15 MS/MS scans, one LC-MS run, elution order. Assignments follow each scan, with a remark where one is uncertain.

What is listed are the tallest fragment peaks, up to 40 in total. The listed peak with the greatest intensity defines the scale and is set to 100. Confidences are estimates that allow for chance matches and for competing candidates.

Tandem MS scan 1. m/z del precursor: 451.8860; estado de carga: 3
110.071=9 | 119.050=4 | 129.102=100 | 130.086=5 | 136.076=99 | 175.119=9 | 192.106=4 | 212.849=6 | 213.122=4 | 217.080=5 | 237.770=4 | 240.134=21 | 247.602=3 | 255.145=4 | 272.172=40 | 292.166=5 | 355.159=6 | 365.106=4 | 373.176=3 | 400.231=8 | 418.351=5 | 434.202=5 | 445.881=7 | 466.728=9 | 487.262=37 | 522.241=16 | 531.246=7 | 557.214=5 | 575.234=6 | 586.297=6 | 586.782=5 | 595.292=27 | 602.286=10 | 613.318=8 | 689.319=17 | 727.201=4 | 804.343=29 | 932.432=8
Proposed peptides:
  YKEKDSDSQPR picked at isotope +1: 0.99
Explained intensity: 63% | Species: Mus musculus
What each peak is: {"136.076": "imm Y", "272.172": "y2", "487.262": "y4", "804.343": "y7", "595.292": "y10^2", "689.319": "y6", "522.241": "y9-18^2", "602.286": "y5", "175.119": "y1", "466.728": "y8^2", "932.432": "y8", "400.231": "y3", "531.246": "y9^2", "445.881": "precursor-17^3", "586.297": "y10-18^2", "586.782": "y10-17^2", "292.166": "b2", "255.145": "y2-17", "192.106": "y3-17^2"}

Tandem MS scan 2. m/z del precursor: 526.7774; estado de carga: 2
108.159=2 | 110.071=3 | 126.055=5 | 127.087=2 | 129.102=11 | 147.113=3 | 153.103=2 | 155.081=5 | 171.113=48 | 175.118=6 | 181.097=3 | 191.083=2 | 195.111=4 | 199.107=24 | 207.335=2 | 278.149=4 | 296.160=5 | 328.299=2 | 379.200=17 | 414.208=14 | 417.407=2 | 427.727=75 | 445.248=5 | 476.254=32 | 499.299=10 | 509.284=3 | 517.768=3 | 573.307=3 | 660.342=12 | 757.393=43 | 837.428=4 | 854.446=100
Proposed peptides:
  TPPPSQGK[+27.9949]GR: 0.85
Precursor error: -0.8 ppm | Explained intensity: 84% | Species: Mus musculus
What each peak is: {"854.446": "y8", "427.727": "y8^2", "171.113": "a2", "757.393": "y7", "476.254": "y9^2", "199.107": "b2", "379.200": "y7^2", "660.342": "y6", "175.118": "y1", "445.248": "y4", "296.160": "b3", "195.111": "internal PP", "278.149": "b3-18", "181.097": "b2-18", "573.307": "y5", "517.768": "precursor-18^2"}

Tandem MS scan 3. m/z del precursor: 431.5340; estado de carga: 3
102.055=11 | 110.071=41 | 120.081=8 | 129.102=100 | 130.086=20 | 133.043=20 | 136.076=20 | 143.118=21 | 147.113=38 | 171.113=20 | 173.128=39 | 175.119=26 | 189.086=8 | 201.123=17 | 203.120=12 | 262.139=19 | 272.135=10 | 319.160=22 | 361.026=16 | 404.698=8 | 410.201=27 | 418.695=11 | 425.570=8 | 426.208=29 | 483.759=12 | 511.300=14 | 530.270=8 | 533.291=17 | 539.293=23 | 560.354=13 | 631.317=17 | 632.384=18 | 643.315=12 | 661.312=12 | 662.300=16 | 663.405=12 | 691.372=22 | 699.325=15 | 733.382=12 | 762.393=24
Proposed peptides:
  [+27.9949]-SRPGLC[+57.0215]HM[+15.9949]YK: 0.70
  S[+27.9949]RPGLC[+57.0215]HM[+15.9949]YK: 0.15
Localization is not certain.
Species: Mus musculus
What each peak is for the leading candidate: {"129.102": "y1-18", "110.071": "imm H", "147.113": "y1", "426.208": "b4", "410.201": "precursor-64^3", "539.293": "b5", "136.076": "imm Y", "130.086": "y1-17", "133.043": "imm C(cam)", "699.325": "b6", "511.300": "a5", "418.695": "b7^2", "272.135": "b2", "530.270": "y4-64"}

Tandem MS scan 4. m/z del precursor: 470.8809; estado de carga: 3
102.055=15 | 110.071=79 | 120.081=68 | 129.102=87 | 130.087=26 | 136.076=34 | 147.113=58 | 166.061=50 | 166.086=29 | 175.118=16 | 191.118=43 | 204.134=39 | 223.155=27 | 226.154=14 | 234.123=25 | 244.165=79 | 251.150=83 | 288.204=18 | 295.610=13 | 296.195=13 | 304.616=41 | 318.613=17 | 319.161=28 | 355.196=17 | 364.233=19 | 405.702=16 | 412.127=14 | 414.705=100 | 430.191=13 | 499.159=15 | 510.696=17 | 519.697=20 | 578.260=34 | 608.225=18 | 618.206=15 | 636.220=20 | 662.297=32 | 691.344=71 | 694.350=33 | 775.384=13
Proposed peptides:
  AFN[+0.9840]GSSNGHVYEK: 0.25
  AFNGSSN[+0.9840]GHVYEK: 0.25
Localization is not certain.
What each peak is for the leading candidate: {"414.705": "y7-18^2", "129.102": "y1-18", "110.071": "imm H", "120.081": "imm F", "147.113": "y1", "191.118": "a2", "136.076": "imm Y", "130.087": "y1-17", "102.055": "imm E"}

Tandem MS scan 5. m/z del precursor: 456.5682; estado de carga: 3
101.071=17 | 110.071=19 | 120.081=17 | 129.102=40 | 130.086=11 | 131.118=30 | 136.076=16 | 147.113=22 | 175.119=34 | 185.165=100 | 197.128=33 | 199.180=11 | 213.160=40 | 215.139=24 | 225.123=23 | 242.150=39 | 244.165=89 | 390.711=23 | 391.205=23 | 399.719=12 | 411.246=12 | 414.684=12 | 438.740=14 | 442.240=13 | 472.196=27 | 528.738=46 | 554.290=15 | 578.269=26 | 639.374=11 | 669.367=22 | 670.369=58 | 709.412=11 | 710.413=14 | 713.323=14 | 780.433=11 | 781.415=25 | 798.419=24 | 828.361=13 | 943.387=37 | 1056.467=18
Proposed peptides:
  VLVLDDTNH[+57.0215]ER: 0.55
  VLVLDDTNHE[+57.0215]R: 0.15
Localization is not certain.
What each peak is for the leading candidate: {"185.165": "a2", "528.738": "y8^2", "213.160": "b2", "943.387": "y7", "175.119": "y1", "472.196": "y7^2", "578.269": "y9^2", "110.071": "imm H", "1056.467": "y8", "828.361": "y6", "414.684": "y6^2"}

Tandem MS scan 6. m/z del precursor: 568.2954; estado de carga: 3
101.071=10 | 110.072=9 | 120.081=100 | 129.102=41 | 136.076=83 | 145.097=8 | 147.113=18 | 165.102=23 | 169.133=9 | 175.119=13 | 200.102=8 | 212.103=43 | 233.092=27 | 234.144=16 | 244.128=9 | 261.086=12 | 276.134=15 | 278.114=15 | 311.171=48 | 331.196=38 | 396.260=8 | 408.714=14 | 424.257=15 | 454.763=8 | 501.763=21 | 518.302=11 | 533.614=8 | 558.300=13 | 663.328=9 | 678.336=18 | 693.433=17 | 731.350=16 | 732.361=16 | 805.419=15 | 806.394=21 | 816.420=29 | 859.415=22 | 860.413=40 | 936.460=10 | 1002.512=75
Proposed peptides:
  YNPNVLPVQC[+57.0215]TGK[+57.0215]R: 0.70
What each peak is: {"136.076": "imm Y", "1002.512": "y8", "311.171": "internal PNV", "806.394": "y6", "501.763": "y8^2", "678.336": "y5", "278.114": "b2", "424.257": "internal PNVL", "558.300": "y9^2", "175.119": "y1", "261.086": "b2-17", "518.302": "y4", "101.071": "imm Q"}

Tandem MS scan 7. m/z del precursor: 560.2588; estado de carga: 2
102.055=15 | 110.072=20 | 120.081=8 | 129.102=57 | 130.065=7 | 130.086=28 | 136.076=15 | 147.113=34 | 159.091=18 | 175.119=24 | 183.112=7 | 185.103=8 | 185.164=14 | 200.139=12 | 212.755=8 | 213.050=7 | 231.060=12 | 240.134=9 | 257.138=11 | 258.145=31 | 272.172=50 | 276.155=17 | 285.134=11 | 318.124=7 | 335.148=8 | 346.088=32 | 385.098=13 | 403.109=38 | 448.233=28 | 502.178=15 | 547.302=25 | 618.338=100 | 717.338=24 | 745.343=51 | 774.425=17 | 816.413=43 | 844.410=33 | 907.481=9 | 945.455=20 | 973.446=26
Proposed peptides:
  [+27.9949]-SDDGVAVIC[+57.0215]R: 0.85
Precursor error: +0.4 ppm | Explained intensity: 36% | Species: Mus musculus
What each peak is: {"618.338": "y5", "403.109": "b4", "346.088": "b3", "448.233": "y3", "547.302": "y4", "175.119": "y1", "774.425": "y7", "502.178": "b5", "385.098": "b4-18", "231.060": "b2", "335.148": "y2", "213.050": "b2-18", "318.124": "y2-17"}

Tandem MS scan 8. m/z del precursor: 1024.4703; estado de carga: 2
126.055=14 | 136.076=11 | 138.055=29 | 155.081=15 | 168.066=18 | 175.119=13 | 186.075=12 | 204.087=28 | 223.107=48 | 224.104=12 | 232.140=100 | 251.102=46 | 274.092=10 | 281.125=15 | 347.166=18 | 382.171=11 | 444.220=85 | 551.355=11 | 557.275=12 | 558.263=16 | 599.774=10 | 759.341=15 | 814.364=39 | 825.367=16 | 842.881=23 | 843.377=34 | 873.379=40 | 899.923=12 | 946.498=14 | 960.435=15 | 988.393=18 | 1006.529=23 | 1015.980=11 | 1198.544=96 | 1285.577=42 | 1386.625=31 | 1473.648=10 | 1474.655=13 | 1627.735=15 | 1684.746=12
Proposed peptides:
  SYLGPGSTSPLDNSNNPN[+0.9840]GR: 0.99
Precursor error: +0.9 ppm | Explained intensity: 74% | Species: Mus musculus
What each peak is: {"232.140": "y2", "1198.544": "y11", "444.220": "y4", "223.107": "a2", "251.102": "b2", "1285.577": "y12", "873.379": "y8", "814.364": "y16^2", "843.377": "y17^2 iso1", "1386.625": "y13", "842.881": "y17^2", "347.166": "y3", "558.263": "y5", "759.341": "y7", "155.081": "internal GP", "1627.735": "y16", "1474.655": "y14 iso1", "175.119": "y1", "557.275": "b6-18", "1684.746": "y17", "136.076": "imm Y", "1473.648": "y14", "599.774": "y11^2"}

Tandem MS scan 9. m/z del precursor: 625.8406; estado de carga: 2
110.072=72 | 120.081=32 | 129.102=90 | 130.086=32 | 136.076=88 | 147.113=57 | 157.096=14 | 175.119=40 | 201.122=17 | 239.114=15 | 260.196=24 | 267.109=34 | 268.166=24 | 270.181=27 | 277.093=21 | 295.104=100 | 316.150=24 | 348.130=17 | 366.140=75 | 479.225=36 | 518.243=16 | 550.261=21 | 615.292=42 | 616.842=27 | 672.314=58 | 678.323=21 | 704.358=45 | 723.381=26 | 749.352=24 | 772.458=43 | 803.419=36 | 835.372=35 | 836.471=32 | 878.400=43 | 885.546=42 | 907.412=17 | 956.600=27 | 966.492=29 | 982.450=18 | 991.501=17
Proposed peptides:
  [+27.9949]-EHALAQAELLK: 0.70
What each peak is: {"295.104": "b2", "129.102": "y1-18", "366.140": "b3", "110.072": "imm H", "147.113": "y1", "878.400": "b8", "772.458": "y7", "885.546": "y8", "479.225": "b4", "267.109": "a2", "130.086": "y1-17", "616.842": "precursor-18^2", "260.196": "y2", "749.352": "b7", "550.261": "b5", "277.093": "b2-18", "678.323": "b6", "348.130": "b3-18"}

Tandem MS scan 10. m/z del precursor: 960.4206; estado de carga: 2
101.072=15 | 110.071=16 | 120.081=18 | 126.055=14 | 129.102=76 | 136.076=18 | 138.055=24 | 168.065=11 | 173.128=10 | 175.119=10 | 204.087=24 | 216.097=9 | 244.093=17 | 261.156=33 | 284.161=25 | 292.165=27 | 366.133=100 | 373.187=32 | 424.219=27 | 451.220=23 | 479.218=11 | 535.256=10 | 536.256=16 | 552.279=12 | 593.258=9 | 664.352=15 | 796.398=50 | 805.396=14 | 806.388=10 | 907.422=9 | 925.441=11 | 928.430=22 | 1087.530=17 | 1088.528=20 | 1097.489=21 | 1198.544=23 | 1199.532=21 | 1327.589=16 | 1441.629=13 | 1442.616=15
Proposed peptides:
  TC[+47.9847]LLNETGDEPFQYKN: 0.85
Precursor error: +0.6 ppm | Explained intensity: 57%
What each peak is: {"366.133": "b3", "796.398": "y6", "261.156": "y2", "373.187": "internal PFQ", "292.165": "internal YK", "424.219": "y3", "451.220": "a4", "1198.544": "y10", "1097.489": "y9", "120.081": "imm F", "136.076": "imm Y", "244.093": "internal NE", "1327.589": "y11", "101.072": "imm Q", "1441.629": "y12", "552.279": "y4", "479.218": "b4", "925.441": "y7", "535.256": "y4-17", "216.097": "internal NE-28", "593.258": "b5"}

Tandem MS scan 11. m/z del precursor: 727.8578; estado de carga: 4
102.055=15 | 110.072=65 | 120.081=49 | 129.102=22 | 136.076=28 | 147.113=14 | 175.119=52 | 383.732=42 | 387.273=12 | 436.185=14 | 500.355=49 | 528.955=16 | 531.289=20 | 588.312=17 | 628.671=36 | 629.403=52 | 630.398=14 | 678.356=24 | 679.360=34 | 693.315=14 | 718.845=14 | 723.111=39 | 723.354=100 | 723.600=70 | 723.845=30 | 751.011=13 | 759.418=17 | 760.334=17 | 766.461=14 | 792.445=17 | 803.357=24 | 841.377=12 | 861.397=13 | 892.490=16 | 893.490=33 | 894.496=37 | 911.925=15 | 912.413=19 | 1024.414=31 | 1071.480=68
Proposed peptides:
  RFMGNSSEDALDRELTFGDHELVIR picked at isotope +1: 0.90
Explained intensity: 68% | Species: Mus musculus
What each peak is: {"723.354": "precursor-17^4", "723.600": "precursor-17^4 iso1", "1071.480": "b19^2", "110.072": "imm H", "629.403": "y5", "175.119": "y1", "120.081": "imm F", "500.355": "y4", "383.732": "y6^2", "723.111": "precursor-18^4", "628.671": "y16^3", "1024.414": "b9", "723.845": "precursor-17^4 iso2", "803.357": "b21^3", "528.955": "y13^3", "102.055": "imm E", "911.925": "b16^2", "766.461": "y6", "693.315": "b6", "861.397": "b15^2", "387.273": "y3"}

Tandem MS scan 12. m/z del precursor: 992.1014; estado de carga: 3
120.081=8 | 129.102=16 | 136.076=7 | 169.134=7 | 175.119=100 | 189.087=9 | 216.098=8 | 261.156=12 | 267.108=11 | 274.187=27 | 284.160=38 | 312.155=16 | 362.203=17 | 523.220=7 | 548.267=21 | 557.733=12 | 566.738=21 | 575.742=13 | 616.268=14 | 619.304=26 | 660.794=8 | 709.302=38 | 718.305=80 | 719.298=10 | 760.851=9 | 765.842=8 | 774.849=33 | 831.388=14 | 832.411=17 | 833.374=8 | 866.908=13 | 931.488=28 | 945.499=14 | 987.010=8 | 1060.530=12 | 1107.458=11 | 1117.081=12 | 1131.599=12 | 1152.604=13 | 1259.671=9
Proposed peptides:
  STLMNTLFNTTFETEEASHHEEC[+47.9847]VR: 0.30
What each peak is: {"175.119": "y1", "284.160": "b3-18", "274.187": "y2", "1107.458": "y18^2", "189.087": "b2", "120.081": "imm F"}

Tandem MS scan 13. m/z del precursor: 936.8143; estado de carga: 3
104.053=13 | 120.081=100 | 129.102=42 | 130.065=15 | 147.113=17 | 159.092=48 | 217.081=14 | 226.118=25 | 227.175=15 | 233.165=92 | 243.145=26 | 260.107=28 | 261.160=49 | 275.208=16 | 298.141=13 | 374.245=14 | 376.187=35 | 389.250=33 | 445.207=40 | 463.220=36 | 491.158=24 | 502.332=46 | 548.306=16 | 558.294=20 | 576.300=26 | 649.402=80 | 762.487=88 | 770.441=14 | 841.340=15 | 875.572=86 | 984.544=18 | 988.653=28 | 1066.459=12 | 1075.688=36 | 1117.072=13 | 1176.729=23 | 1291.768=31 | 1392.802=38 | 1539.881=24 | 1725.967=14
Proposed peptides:
  LFDSIC[+47.9847]NNKWFTDTSIILFLNKK: 0.85
Precursor error: +0.2 ppm | Explained intensity: 91%
What each peak is: {"120.081": "imm F", "233.165": "a2", "762.487": "y6", "875.572": "y7", "649.402": "y5", "261.160": "b2", "159.092": "imm W", "502.332": "y4", "129.102": "y1-18", "445.207": "b4-18", "1392.802": "y12", "1075.688": "y9", "463.220": "b4", "376.187": "b3", "389.250": "y3", "1291.768": "y11", "988.653": "y8", "576.300": "b5", "243.145": "b2-18", "1539.881": "y13", "1176.729": "y10", "558.294": "b5-18", "984.544": "y16^2", "147.113": "y1", "548.306": "a5", "275.208": "y2", "841.340": "b7", "227.175": "internal II", "217.081": "internal TD", "1725.967": "y14", "374.245": "internal ILF", "770.441": "y13^2", "1117.072": "y18^2", "1066.459": "b9-17"}

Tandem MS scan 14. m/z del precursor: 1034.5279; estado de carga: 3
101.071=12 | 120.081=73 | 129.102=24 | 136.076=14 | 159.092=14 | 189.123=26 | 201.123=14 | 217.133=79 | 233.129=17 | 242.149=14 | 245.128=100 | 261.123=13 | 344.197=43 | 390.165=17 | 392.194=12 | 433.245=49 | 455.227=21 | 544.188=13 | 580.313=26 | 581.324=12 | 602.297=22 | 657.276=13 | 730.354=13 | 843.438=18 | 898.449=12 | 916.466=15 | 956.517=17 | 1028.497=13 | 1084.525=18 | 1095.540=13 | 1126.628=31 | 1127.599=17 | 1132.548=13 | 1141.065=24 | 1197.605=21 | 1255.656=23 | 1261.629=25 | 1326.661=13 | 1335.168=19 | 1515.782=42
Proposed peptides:
  EEDTSLKLENLSLNPYEGLLLQFPFVA, carrying a sodium ion in place of a proton (+21.982 Da) at an undetermined site: 0.40
What each peak is: {"245.128": "internal FP", "217.133": "internal FP-28", "120.081": "imm F", "433.245": "y4", "344.197": "internal PFV", "1515.782": "y13", "189.123": "y2", "580.313": "y5", "1261.629": "b22^2", "1141.065": "b20^2", "1255.656": "y11", "1197.605": "b21^2", "1335.168": "b23^2", "1084.525": "b19^2", "233.129": "internal PY-28", "916.466": "b8", "242.149": "internal LQ", "201.123": "internal SL", "136.076": "imm Y", "261.123": "internal PY", "544.188": "b5-18", "657.276": "b6-18", "1326.661": "b23-17^2", "1132.548": "b20-17^2", "898.449": "b8-18", "392.194": "internal FPF", "101.071": "imm Q"}

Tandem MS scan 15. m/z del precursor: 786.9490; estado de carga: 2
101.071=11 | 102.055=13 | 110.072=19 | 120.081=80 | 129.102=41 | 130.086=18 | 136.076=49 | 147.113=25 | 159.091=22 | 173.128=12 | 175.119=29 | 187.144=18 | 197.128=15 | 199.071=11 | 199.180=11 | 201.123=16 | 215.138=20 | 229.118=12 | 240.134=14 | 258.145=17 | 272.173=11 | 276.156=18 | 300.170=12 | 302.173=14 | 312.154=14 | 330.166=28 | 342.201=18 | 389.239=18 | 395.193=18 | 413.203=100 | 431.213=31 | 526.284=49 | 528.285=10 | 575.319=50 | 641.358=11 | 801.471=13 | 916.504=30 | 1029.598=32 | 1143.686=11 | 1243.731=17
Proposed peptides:
  [+27.9949]-TSLTLLDLIWLEK: 0.80
  TS[+27.9949]LTLLDLIWLEK: 0.05
Localization is not certain.
What each peak is for the leading candidate: {"413.203": "b4-18", "575.319": "y4", "526.284": "b5-18", "129.102": "y1-18", "1029.598": "y8", "431.213": "b4", "330.166": "b3", "147.113": "y1", "159.091": "imm W", "215.138": "internal LT", "389.239": "y3", "342.201": "internal LLD", "187.144": "internal LT-28", "276.156": "y2", "130.086": "y1-17", "258.145": "y2-18", "1243.731": "y10", "201.123": "internal SL", "197.128": "internal LT-18", "312.154": "b3-18", "302.173": "a3", "102.055": "a1", "173.128": "internal SL-28", "300.170": "internal IW", "229.118": "internal LD", "199.071": "b2-18", "528.285": "internal DLIW"}

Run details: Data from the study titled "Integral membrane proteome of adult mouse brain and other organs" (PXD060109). The sample under study is from Mus musculus. Sample conditions: genotype: wild type; material: forebrain; extract: integral membrane fraction (carbonate-extracted); time: adult. Proteolysis was carried out with trypsin.